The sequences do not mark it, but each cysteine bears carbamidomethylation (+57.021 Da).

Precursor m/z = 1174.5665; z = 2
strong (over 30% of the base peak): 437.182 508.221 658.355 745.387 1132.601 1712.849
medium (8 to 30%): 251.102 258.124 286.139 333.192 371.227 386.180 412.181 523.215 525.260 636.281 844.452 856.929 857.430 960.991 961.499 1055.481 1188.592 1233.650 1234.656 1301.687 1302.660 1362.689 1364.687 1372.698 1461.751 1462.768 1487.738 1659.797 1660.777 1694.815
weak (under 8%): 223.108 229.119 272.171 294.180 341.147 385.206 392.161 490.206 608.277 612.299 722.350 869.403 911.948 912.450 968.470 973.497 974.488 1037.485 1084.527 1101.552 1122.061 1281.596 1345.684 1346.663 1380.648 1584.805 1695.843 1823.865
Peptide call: SYWAQPQDALSQEVSPEVWK, probability 0.99
Modifications: none
Elemental formula: C107H154N26O34
Precursor mass error: +2.7 ppm
From protein: Acylglycerol kinase, mitochondrial (AGK, Q53H12)
Taxon: Homo sapiens
Precursor neutral mass: 2347.118 Da
Order taken from the database: S1-Y2, P6-Q7, P16-V18, W19-K20
Fragment matches: 223.108: a2; 229.119: internal-EV; 251.102: b2; 258.124: internal-WA; 333.192: y2; 341.147: internal-PQD; 386.180: internal-WAQ; 412.181: internal-PQDA; 437.182: b3; 490.206: b4-H2O; 508.221: b4; 612.299: internal-PQDALS; 636.281: b5; 658.355: y5; 745.387: y6; 844.452: y7; 856.929: y15²⁺; 857.430: y15²⁺ M+1; 911.948: y16-H2O²⁺; 912.450: y16-NH3²⁺; 973.497: y8; 1084.527: y9-NH3; 1101.552: y9; 1188.592: y10; 1301.687: y11; 1372.698: y12; 1487.738: y13; 1712.849: y15; 1823.865: y16-NH3

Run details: Sample from Homo sapiens. Recorded for this sample: run type: fraction series; strain: Hep3B; material: cells; health: hepatocellular carcinoma; method: Q Exactive, data-dependent LC-MS/MS; fraction: fraction 6. Acquired with HCD fragmentation.